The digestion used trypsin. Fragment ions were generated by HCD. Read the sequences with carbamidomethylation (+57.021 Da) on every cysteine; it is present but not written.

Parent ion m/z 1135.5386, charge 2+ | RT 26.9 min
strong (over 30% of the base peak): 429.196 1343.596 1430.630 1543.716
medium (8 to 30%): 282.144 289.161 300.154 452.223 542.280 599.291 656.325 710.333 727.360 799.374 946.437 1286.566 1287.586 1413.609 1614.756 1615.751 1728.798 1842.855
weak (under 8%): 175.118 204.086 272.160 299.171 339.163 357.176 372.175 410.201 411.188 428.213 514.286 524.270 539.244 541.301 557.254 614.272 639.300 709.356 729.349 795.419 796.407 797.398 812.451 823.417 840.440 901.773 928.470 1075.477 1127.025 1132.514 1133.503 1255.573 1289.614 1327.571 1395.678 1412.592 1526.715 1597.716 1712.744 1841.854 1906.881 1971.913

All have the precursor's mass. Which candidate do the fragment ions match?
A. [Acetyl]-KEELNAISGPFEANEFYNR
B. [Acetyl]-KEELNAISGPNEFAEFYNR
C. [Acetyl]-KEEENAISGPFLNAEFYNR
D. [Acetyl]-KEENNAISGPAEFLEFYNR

Answer: B
Looking at matched b and y ions, we get 17 for A, 20 for B, 8 for C and 7 for D.

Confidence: very strong, 99%
Fragment assignments: 175.12 (y1+), 272.16 (a2+), 282.14 (b2-H2O+), 289.16 (y2+), 299.17 (internal LNA), 300.15 (b2+), 339.16 (internal ELN-H2O), 357.18 (internal ELN), 372.18 (internal EEL), 411.19 (b3-H2O+), 428.21 (internal ELNA), 429.20 (b3+), 452.22 (y3+), 514.29 (a4+), 524.27 (b4-H2O+), 542.28 (b4+), 599.29 (y4+), 639.30 (b5-NH3+), 656.33 (b5+), 709.36 (b6-H2O+), 710.33 (b6-NH3+), 727.36 (b6+), 799.37 (y6+), 812.45 (a7+), 823.42 (b7-NH3+), 840.44 (b7+), 946.44 (y7+), 1075.48 (y8+), 1127.03 (parent-NH3++), 1286.57 (y10+), 1343.60 (y11+), 1413.61 (y12-NH3+), 1430.63 (y12+), 1543.72 (y13+), 1597.72 (y14-NH3+), 1614.76 (y14+), 1615.75 (y14+ isotope), 1728.80 (y15+), 1841.85 (y16+), 1842.86 (y16+ isotope)